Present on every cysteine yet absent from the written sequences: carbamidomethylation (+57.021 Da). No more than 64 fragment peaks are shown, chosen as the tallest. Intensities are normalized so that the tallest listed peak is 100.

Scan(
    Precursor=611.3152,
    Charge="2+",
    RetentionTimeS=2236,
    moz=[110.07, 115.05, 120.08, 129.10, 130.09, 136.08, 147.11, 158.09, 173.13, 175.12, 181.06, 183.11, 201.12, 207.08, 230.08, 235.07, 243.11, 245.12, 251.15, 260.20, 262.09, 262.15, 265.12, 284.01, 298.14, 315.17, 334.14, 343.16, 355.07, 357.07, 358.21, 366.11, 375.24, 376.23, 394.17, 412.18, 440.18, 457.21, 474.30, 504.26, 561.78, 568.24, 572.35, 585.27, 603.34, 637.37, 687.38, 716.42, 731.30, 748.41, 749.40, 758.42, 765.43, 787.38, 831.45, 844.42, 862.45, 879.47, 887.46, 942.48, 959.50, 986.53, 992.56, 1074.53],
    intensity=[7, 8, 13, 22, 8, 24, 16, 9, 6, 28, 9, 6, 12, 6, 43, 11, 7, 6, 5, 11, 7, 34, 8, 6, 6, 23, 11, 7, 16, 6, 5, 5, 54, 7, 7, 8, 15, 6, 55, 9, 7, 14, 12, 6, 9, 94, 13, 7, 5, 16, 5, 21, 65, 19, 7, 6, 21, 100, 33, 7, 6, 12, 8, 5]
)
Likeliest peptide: GGDLNQYVLSR [confident, 99%]
Explained intensity: 65%; Bond coverage: 9 of 10; From protein: Serine/threonine-protein kinase 35 (STK35, Q8TDR2); Measured neutral mass: 1220.616 Da; Order not fixed by the main ion series: none
Peak assignments: 175.12 -> y1 | 262.15 -> y2 | 375.24 -> y3 | 474.30 -> y4 | 637.37 -> y5 | 765.43 -> y6 | 879.47 -> y7 | 992.56 -> y8 | 115.05 -> b2 | 230.08 -> b3 | 343.16 -> b4 | 457.21 -> b5 | 585.27 -> b6 | 158.09 -> y1-NH3 | 245.12 -> y2-NH3 | 358.21 -> y3-NH3 | 748.41 -> y6-NH3 | 862.45 -> y7-NH3 | 440.18 -> b5-NH3 | 568.24 -> b6-NH3 | 731.30 -> b7-NH3 | 942.48 -> b9-H2O | 315.17 -> a4 | 173.13 -> internal-LS-CO | 183.11 -> internal-LS-H2O | 201.12 -> internal-LS | 243.11 -> internal-NQ | 136.08 -> Y immonium

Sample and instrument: Source species: Homo sapiens. Acquired with HCD fragmentation.